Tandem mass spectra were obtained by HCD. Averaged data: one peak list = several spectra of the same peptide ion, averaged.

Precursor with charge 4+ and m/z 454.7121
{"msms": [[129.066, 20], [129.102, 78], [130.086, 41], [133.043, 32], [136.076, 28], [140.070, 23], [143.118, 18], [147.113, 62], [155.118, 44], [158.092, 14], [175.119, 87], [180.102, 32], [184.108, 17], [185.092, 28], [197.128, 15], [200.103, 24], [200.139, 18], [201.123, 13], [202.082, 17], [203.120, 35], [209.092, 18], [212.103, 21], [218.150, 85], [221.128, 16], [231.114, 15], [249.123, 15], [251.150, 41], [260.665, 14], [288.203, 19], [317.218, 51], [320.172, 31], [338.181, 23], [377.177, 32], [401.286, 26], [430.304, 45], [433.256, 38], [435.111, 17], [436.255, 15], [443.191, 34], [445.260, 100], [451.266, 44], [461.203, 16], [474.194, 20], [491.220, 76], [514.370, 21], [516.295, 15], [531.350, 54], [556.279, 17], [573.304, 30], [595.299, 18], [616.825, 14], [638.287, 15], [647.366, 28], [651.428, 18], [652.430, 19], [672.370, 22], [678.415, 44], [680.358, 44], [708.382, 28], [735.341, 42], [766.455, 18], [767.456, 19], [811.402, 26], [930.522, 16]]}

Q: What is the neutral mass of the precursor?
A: First m/z − 1.00728, then × 4: 1814.819 Da.

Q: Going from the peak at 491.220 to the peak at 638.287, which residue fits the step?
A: The spacing comes out at 147.067. That corresponds to phenylalanine (F), residue mass 147.068.

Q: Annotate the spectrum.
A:
* 175.119 = y1 +R
* 377.177 = y3 +SD
* 491.220 = y4 +N
* 638.287 = y5 +F
* 735.341 = y6 +P
* 251.150 = b2 +LH
* 338.181 = b3 +S
* 451.266 = b4 +I
* 158.092 = y1-17
* 474.194 = y4-17
* 320.172 = b3-18
* 433.256 = b4-18
* 435.111 = internal-C[+57.0215]NC[+57.0215]
* 133.043 = imm C(cam)

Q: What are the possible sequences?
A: LHSIPVC[+57.0215]NC[+57.0215]PFNSDR
Chance of being right: 99%